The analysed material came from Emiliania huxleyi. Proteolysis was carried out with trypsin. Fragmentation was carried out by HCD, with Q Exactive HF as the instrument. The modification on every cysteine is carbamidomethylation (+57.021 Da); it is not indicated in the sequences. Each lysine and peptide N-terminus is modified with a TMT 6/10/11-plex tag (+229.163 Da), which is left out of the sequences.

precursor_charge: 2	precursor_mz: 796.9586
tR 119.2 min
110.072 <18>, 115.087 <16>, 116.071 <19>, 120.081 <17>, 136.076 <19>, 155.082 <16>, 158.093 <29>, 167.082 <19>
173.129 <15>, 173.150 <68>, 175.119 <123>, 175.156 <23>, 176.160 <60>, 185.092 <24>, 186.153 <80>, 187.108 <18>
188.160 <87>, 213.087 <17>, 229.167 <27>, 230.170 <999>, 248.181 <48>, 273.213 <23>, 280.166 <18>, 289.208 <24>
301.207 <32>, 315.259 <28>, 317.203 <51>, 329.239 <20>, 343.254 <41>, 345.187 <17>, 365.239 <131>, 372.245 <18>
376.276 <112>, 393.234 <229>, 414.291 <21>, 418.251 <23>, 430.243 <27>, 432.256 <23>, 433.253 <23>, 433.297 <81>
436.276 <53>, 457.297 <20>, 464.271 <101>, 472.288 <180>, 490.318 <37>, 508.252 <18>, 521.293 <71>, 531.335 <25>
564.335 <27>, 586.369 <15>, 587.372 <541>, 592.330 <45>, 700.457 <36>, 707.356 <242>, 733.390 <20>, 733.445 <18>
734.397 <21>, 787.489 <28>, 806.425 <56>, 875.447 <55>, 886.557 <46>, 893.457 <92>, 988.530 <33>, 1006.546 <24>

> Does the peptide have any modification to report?
No reportable modification.

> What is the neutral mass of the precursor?
Take the m/z, subtract 1.00728, multiply what remains by 2, and you get 1591.903 Da.

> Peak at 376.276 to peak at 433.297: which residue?
The residue mass of glycine (G) is 57.021, which matches the gap of 57.021.

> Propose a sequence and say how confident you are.
YAGADVSLPGGK (secure, 99%)

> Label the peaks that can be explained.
{"imm Y": 136.076, "int PG": 155.082, "int VS": 187.108, "cleaved tag": 230.170, "a(1)": 365.239, "y(1)": 376.276, "b(1)": 393.234, "y(2)": 433.297, "a(2)": 436.276, "b(2)": 464.271, "y(3)": 490.318, "b(3)": 521.293, "a(4)": 564.335, "y(4)": 587.372, "b(4)": 592.330, "y(5)": 700.457, "b(5)": 707.356, "y(6)": 787.489, "b(6)": 806.425, "b(7)-H2O": 875.447, "y(7)": 886.557, "b(7)": 893.457, "b(8)-H2O": 988.530, "b(8)": 1006.546}

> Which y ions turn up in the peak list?
y1, y2, y3, y4, y5, y6 and y7.

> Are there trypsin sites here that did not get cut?
None were missed.

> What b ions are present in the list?
b1, b2, b3, b4, b5, b6, b7 and b8.

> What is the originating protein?
20 kDa chaperonin, chloroplastic (EHUX00137_LOCUS44703, A0A7S3TUW7), residues 225 to 236; it is shared, with other genes numbering 1.